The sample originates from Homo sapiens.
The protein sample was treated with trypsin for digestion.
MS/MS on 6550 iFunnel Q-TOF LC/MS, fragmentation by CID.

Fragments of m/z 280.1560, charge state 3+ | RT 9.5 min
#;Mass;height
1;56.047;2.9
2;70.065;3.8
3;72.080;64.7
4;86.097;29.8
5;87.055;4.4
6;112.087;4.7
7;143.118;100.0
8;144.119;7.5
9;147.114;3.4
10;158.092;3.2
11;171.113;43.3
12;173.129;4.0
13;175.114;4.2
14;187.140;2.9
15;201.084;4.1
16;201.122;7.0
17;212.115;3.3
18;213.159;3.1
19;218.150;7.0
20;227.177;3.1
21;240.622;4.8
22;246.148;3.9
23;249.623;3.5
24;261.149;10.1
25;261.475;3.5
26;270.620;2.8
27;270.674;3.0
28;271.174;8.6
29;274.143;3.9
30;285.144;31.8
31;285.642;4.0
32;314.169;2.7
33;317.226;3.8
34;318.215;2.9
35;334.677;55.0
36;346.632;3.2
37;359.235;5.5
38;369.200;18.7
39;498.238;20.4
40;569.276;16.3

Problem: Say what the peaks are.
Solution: {"72.080": "imm V", "86.097": "imm L/I", "112.087": "imm R-NH3", "143.118": "a2", "158.092": "y1-NH3", "171.113": "b2", "213.159": "internal LV", "240.622": "y4-H2O^2", "249.623": "y4^2", "261.149": "y7^3", "285.144": "y5^2", "334.677": "y6^2", "369.200": "y3", "498.238": "y4", "569.276": "y5"}

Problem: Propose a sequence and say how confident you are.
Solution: {"GLVAEGHR": "98%"}